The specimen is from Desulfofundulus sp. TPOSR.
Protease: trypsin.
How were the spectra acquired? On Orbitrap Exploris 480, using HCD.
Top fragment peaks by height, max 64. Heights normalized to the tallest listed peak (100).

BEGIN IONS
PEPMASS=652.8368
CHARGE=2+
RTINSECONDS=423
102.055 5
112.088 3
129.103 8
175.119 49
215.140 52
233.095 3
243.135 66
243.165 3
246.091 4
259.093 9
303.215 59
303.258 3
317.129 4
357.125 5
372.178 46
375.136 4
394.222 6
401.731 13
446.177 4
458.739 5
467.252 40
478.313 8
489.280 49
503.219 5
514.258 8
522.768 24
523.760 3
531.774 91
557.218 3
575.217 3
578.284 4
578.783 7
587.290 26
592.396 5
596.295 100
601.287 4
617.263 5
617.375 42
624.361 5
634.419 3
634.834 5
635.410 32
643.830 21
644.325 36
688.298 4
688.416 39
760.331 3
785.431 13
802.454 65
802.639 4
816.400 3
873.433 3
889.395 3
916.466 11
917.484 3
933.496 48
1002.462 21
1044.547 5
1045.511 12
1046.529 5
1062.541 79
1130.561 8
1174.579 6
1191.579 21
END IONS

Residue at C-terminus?
R, arginine.

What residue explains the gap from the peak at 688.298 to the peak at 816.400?
gap=128.102; residue=lysine (K); residue mass=128.095

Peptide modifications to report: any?
No modifications to list.

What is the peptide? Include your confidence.
IEEMNAKGEKR
Confidence: 99%

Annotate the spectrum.
102.06 -> imm(E), 112.09 -> imm(R-17), 175.12 -> y1, 215.14 -> a2, 243.14 -> b2, 246.09 -> int(MN), 259.09 -> int(EE), 303.22 -> y2, 317.13 -> int(MNA), 357.13 -> int(EMN-18), 372.18 -> b3, 375.14 -> int(EMN), 401.73 -> y7(2+), 458.74 -> y8-17(2+), 467.25 -> y8(2+), 489.28 -> y4, 503.22 -> b4, 522.77 -> y9-18(2+), 531.77 -> y9(2+), 587.29 -> y10-18(2+), 596.30 -> y10(2+), 617.26 -> b5, 617.38 -> y5, 643.83 -> precursor-18(2+), 644.33 -> precursor-17(2+), 688.30 -> b6, 688.42 -> y6, 785.43 -> y7-17, 802.45 -> y7, 816.40 -> b7, 916.47 -> y8-17, 933.50 -> y8, 1002.46 -> b9, 1045.51 -> y9-17, 1062.54 -> y9, 1130.56 -> b10, 1191.58 -> y10

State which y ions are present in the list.
y1, y2, y4, y5, y6, y7, y8, y9 and y10.

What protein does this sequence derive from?
Small ribosomal subunit protein uS19 (rpsS, A0A6N7INK8, Desulfofundulus thermobenzoicus), residues 19 to 29 (shared; other genes: 1).

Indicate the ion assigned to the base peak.
The signal at m/z 596.295 is annotated y10(2+): the last 10 residues (EEMNAKGEKR), charge 2+.